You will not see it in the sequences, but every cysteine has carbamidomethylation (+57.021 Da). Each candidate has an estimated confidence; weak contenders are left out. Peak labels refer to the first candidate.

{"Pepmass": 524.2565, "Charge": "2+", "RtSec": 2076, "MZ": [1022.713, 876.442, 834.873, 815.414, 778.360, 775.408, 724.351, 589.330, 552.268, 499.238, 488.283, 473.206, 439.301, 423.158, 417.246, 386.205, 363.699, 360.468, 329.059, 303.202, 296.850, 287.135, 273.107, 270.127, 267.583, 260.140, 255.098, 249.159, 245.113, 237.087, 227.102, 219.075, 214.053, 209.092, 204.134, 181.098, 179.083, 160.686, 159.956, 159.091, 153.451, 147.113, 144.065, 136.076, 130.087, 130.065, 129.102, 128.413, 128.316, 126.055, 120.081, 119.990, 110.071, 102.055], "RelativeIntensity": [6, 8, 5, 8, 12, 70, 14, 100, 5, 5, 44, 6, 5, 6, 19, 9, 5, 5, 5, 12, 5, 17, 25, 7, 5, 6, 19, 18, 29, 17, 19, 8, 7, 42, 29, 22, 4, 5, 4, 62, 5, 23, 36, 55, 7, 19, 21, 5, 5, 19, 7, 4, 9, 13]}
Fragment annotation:
m/z 147.113: y1
m/z 204.134: y2
m/z 303.202: y3
m/z 417.246: y4
m/z 488.283: y5
m/z 589.330: y6
m/z 775.408: y7
m/z 273.107: b2
m/z 129.102: y1-H2O
m/z 130.087: y1-NH3
m/z 255.098: b2-H2O
m/z 144.065: a1
m/z 245.113: a2
m/z 287.135: internal TAN
m/z 386.205: internal TANV
m/z 102.055: imm. E
m/z 159.091: imm. W
Rank 1: (+42.01)-ETWTANVGK
How sure: near certain
Mods: acetylation on the N-terminus | Formula: C46H70N12O16 | Monoisotopic mass: 1046.5033 Da | Cleavages seen: 7 of 8 | From protein: Prothrombin (F2, P00734) | Location: 509-517 | Organism: Homo sapiens | Neutral mass: 1046.498 Da | Residues whose order the peaks leave open: E1-T2

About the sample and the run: The sample analysed here came from Homo sapiens. Protease used: trypsin. Frag. method: HCD.